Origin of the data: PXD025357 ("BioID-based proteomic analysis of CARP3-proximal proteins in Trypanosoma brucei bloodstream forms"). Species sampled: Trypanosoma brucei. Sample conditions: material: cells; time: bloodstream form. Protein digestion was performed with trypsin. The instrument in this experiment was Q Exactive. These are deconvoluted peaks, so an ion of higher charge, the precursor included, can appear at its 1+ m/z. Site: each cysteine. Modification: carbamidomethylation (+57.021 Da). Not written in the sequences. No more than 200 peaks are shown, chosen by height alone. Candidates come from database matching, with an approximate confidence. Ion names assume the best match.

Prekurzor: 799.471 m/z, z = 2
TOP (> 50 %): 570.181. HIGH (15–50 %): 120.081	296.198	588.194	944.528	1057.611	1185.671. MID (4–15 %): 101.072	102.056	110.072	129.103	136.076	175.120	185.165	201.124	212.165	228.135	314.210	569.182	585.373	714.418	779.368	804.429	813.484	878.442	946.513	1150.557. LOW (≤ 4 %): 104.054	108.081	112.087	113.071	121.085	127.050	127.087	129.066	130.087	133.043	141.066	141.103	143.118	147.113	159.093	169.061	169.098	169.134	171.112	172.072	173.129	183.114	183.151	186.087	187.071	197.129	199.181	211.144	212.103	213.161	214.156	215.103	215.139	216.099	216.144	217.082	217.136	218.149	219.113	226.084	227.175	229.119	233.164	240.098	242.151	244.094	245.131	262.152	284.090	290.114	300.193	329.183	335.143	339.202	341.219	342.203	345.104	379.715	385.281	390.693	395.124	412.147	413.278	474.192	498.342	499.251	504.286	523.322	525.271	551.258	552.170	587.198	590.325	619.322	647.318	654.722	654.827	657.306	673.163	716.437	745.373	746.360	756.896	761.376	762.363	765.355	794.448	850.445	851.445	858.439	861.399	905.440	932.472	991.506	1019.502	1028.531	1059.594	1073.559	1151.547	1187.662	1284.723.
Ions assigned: 175.120 = y1 +R, 498.342 = y4 +PIL, 585.373 = y5 +S, 714.418 = y6 +E, 813.484 = y7 +V, 944.528 = y8 +M, 1057.611 = y9 +I, 1185.671 = y10 +Q, 201.124 = b2 +LS, 314.210 = b3 +L, 413.278 = b4 +V, 183.114 = b2-H2O, 296.198 = b3-H2O, 523.322 = b5-H2O, 173.129 = a2, 385.281 = a4, 300.193 = int. SLV, 341.219 = int. LVQ, 101.072 = Imm-Q, 102.056 = Imm-E, 104.054 = Imm-M, 112.087 = Imm-R-NH3
Sequence: LSLVQIMVESPILR
Reliability: almost certain
Theoretical neutral mass: 1596.9273 Da; Intensity explained: 39%; Bond coverage: 10 of 13; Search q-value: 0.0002; Stretches of unproven order: L1-S2, P11-L13